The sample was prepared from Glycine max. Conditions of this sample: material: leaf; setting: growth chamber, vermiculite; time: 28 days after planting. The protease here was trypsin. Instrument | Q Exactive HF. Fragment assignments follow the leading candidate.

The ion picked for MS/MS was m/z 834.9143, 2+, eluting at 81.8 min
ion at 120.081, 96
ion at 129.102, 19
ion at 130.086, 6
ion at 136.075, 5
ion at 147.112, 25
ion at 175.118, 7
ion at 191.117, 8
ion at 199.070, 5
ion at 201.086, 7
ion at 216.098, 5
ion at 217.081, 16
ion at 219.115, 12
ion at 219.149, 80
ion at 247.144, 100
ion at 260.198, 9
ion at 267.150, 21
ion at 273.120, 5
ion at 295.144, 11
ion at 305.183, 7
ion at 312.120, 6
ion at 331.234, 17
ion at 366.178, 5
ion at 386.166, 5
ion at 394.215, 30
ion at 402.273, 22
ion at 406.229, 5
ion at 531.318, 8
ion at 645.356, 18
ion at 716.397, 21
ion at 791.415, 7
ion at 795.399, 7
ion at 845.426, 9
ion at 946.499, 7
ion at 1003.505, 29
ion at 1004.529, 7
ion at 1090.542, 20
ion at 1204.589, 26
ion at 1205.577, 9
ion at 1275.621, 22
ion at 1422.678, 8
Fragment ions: {"y1": 147.112, "y2": 260.198, "y3": 331.234, "y4": 402.273, "y5": 531.318, "y6": 645.356, "y7": 716.397, "y8": 845.426, "y9": 946.499, "y10": 1003.505, "y11": 1090.542, "y12": 1204.589, "y13": 1275.621, "y14": 1422.678, "b2": 247.144, "b3": 394.215, "y1-H2O": 129.102, "y1-NH3": 130.086, "a2": 219.149, "int(FA-CO)": 191.117, "int(EA)": 201.086, "int(FA)": 219.115, "int(FF-CO)": 267.150, "int(ANS)": 273.120, "int(FF)": 295.144, "int(ANEA)": 386.166, "Imm-F": 120.081}
Best candidate: VFFANSGTEANEAAIK (confident)
Modifications: none | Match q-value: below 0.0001